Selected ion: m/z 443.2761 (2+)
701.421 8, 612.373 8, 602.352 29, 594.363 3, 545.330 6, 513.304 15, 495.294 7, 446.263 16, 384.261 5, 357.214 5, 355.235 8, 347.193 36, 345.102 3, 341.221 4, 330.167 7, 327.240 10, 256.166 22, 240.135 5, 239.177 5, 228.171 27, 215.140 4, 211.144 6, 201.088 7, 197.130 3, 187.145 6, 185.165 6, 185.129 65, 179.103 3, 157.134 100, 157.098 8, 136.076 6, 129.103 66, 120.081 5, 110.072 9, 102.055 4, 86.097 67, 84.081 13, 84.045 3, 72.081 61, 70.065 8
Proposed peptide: ALVGVVKEA (prob. 0.99)
Modified residues: none
Formula: C40H72N10O12
Calculated monoisotopic mass: 884.5331 Da
Protein: GrpE protein homolog 1, mitochondrial (GRPEL1, Q9HAV7)
Position in protein: 209-217
Neutral mass: 884.538 Da
Peak labels:
347.19 y3 +KEA
446.26 y4 +V
545.33 y5 +V
602.35 y6 +G
701.42 y7 +V
185.13 b2 +AL
341.22 b4 +VG
201.09 y2-H2O
330.17 y3-NH3
157.13 a2
129.10 int(VG-CO)
157.10 int(VG)
228.17 int(VK)
256.17 int(VGV)
327.24 int(VVK)
355.24 int(VGVV)
357.21 int(VKE)
384.26 int(GVVK)
72.08 imm(V)
84.05 imm(E-H2O)
84.08 imm(K-NH3)
86.10 imm(L/I)
102.06 imm(E)

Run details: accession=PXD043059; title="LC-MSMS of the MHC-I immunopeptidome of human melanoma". organism=Homo sapiens. The study maps the MHC class I immunopeptidome of human melanoma to identify tumor antigens for immunotherapy. HLA class I-bound peptides were immunopurified and sequenced by LC-MS/MS, and the peptides were identified against sample-specific databases built from RNA-sequencing. The deposited runs come from several melanoma samples (cell lines or tumor tissues), each injected once or twice, with no treatment groups. Recorded for this sample: extract: MHC class I immunoprecipitated peptides. Note that the peptides were measured with no protease digestion. Analysis was carried out on orbitrap.